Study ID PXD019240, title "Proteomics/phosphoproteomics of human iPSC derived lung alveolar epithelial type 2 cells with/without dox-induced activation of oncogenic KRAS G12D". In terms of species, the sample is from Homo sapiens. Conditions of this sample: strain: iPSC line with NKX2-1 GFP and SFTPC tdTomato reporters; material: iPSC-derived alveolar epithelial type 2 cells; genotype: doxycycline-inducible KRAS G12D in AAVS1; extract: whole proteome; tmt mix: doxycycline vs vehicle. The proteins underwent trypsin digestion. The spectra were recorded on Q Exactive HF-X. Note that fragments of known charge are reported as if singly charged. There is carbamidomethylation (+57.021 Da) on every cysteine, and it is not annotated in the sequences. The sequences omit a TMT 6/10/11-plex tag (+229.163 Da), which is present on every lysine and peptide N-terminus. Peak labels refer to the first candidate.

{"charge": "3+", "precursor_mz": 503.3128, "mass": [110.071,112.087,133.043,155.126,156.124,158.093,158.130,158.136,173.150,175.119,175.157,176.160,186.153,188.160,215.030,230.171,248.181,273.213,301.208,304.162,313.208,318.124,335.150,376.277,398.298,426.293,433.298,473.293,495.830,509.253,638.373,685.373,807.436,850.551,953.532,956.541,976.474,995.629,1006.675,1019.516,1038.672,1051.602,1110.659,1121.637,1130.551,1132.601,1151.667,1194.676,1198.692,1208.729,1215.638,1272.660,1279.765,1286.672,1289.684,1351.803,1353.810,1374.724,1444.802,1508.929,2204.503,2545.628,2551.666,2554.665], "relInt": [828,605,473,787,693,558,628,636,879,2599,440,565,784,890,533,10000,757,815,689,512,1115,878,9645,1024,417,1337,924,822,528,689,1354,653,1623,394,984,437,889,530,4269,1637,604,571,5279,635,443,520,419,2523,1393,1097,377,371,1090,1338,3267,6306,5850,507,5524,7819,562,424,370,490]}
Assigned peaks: y1 (376.277), y2 (433.298), y5^2 (495.830), b1 (301.208), a1 (273.213), immonium C(cam) (133.043), whole tag (230.171)
Putative peptide: ACGSLKGK
Match confidence: 90%
Also possible: none found
Modified residues: only the fixed ones | Theoretical neutral mass: 1506.9161 Da | Cleavages seen: 4 of 7 | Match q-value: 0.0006 | Precursor neutral mass: 1506.917 Da